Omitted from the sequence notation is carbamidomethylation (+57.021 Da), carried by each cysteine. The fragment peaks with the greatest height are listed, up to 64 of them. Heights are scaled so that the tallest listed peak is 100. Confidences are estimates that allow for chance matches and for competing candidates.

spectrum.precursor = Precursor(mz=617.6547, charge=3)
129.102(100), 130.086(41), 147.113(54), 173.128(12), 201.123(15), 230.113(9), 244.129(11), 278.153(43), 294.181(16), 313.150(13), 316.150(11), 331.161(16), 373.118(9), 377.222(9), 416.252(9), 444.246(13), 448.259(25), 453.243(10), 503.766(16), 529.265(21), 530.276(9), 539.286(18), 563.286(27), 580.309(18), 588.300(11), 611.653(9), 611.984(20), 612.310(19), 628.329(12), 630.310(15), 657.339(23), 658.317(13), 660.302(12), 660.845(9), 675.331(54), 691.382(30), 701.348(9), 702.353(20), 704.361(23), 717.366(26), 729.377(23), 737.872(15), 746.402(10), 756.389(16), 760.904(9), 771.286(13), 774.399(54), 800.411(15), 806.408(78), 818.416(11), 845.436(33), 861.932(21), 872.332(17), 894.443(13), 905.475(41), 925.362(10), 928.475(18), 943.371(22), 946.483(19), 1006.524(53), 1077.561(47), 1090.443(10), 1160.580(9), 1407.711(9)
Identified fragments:
y1 +K 147.113
y2 +M 278.153
y3 +V 377.222
y4 +A 448.259
y5 +D 563.286
y6 +K 691.382
y7 +D 806.408
y8 +V 905.475
y8^2+ 453.243
y9 +T 1006.524
y9^2+ 503.766
y10 +A 1077.561
y10^2+ 539.286
y13^2+ +GSV 660.845
y14 +S 1407.711
y14^2+ 704.361
y15^2+ +I 760.904
y16^2+ +D 818.416
y17^2+ +S 861.932
b3 +KSD 331.161
b4 +I 444.246
b6 +SG 588.300
b7 +S 675.331
b8 +V 774.399
b9 +A 845.436
b10 +T 946.483
b12 +VD 1160.580
b14^2+ +KD 702.353
b15^2+ +A 737.872
y1-H2O 129.102
y1-NH3 130.086
y10-H2O^2+ 530.276
y11-NH3^2+ 580.309
b3-H2O 313.150
b8-H2O 756.389
b10-H2O 928.475
a4 416.252
a8 746.402
p-H2O^3+ 611.653
p-NH3^3+ 611.984
int IS-CO 173.128
int IS 201.123
int DK 244.129
int SDI 316.150
Peptide: KSDISGSVATVDKDAVMK (99%)
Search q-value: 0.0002
Protein: TonB-dependent receptor, plug (PBR_0911, D8DVB1)
Position in protein: 118-135
Precursor neutral mass: 1849.942 Da
Order not fixed by the main ion series: none

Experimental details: This one is from Segatella baroniae B14. The peptides result from digestion with trypsin. Acquisition details: instrument Q Exactive HF, fragmentation HCD.